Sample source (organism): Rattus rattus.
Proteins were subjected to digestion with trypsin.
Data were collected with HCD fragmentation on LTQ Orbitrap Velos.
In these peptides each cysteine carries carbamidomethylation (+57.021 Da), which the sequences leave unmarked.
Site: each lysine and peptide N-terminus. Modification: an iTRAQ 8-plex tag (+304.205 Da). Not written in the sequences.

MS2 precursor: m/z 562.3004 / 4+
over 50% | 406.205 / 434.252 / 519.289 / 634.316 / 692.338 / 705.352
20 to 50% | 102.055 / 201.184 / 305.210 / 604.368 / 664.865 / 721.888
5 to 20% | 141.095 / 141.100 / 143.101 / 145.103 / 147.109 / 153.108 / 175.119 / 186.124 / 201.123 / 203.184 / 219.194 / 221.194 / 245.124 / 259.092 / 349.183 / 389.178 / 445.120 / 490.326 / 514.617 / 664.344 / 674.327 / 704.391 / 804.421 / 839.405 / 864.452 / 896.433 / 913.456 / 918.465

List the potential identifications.
1) EEEFGKNVADLGSSR	99%

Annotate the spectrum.
y5 at 519.29, b3 at 692.34, y7 at 705.35, y4 at 406.21, y6 at 634.32, b1 at 434.25, b7²⁺ at 721.89, b6²⁺ at 664.87, whole tag at 305.21, Imm-E at 102.06, int(GKN) at 604.37, y1 at 175.12, y9 at 918.47, a3 at 664.34, b3-H2O at 674.33, y8 at 804.42, int(GK) at 490.33, b4 at 839.41, y4-NH3 at 389.18, y3 at 349.18, y11²⁺ at 704.39, b10²⁺ at 864.45, b5 at 896.43, int(EE) at 259.09, y2-NH3 at 245.12

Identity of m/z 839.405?
The peak at m/z 839.405 is assigned to b4, which represents the first 4 residues (EEEF), charge 1+.

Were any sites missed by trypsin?
Cleavage did not occur after K6; the total is 1.